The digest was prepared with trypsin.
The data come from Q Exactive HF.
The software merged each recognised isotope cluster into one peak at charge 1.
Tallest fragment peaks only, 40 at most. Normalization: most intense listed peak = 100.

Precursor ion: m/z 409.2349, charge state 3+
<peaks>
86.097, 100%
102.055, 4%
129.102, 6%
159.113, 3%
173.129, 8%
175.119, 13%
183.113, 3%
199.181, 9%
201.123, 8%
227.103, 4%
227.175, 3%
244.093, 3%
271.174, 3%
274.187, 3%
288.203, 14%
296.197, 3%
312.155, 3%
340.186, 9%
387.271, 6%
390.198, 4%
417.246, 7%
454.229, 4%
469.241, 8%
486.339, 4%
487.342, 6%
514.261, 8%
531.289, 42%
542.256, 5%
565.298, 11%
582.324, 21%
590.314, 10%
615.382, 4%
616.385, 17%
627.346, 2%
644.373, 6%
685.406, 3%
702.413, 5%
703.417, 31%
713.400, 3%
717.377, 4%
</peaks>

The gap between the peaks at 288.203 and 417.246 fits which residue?
Delta = 129.043; match: glutamate (E) (residue mass 129.043).

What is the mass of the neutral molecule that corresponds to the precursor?
First m/z − 1.00728, then × 3: 1224.683 Da.

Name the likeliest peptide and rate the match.
KNPELINELR
Assignment confidence: very high

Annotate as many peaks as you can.
86.097  Imm-L/I
102.055  Imm-E
175.119  y1
199.181  internal-LI-CO
227.103  internal-PE
227.175  internal-LI
244.093  internal-NE
271.174  y2-NH3
288.203  y2
340.186  internal-PEL
417.246  y3
454.229  internal-NPEL
469.241  b4
514.261  y4-NH3
531.289  y4
565.298  b5-NH3
582.324  b5
627.346  y5-NH3
644.373  y5

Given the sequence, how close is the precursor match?
Theory gives m/z 409.2348; the error is then +0.2 ppm.